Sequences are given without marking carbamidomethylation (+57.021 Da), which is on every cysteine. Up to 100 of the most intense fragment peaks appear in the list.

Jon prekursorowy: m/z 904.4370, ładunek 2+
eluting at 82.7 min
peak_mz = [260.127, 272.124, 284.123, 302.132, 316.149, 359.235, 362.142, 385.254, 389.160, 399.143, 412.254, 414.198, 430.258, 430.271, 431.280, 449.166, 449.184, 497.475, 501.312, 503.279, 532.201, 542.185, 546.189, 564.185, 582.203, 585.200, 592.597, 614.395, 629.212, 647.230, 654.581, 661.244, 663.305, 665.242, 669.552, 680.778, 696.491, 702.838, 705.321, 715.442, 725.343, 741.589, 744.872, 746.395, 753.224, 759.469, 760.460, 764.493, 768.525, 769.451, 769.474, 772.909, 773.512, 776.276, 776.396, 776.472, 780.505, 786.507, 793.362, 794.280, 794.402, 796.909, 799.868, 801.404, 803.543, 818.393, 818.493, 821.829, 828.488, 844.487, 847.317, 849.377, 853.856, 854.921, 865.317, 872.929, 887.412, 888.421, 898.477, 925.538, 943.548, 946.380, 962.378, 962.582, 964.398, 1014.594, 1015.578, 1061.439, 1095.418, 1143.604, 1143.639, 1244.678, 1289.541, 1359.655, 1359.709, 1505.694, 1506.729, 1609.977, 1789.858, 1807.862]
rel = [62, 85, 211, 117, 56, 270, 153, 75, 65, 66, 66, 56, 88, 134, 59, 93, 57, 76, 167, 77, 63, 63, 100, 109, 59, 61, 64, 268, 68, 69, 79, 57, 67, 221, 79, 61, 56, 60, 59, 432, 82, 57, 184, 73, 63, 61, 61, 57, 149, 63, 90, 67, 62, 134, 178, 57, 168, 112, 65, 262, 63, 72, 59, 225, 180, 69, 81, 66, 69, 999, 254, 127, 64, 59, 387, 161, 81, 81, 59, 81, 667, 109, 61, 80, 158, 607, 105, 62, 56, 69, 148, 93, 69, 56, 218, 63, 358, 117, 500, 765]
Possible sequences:
- DSVM(ox)DTEAVETLAAALR, 99%
Molecular formula: C74H126N20O30S; Calculated mass: 1806.8669 Da; Intensity explained: 56%; From protein: NLR family pyrin domain containing 8 (NLRP8, E1BL33); Species: Bos taurus; Precursor neutral mass: 1806.859 Da; Order taken from the database: D1-V3, A15-R17
Fragment matches: {"y8": 844.487, "parent": 1807.862, "y9": 943.548, "y10": 1014.594, "y7": 715.442, "b8": 865.317, "y14": 1506.729, "y3": 359.235, "y6": 614.395, "b7": 794.280, "b8-H2O": 847.317, "b6": 665.242, "y13": 1359.709, "b3-H2O": 284.123, "y14-H2O^2": 744.872, "y5": 501.312, "b9": 964.398, "y11": 1143.639, "y4": 430.271, "b7-H2O": 776.276, "b3": 302.132, "b5": 564.185, "b9-H2O": 946.380, "b5-H2O": 546.189, "y12": 1244.678, "b4": 449.166, "y9-H2O": 925.538, "b6-H2O": 647.230, "b12-H2O": 1289.541, "y15-H2O^2": 794.402}

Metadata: Origin (species): Bos taurus. The proteins were cleaved with trypsin. Measurements were performed with timsTOF as the instrument.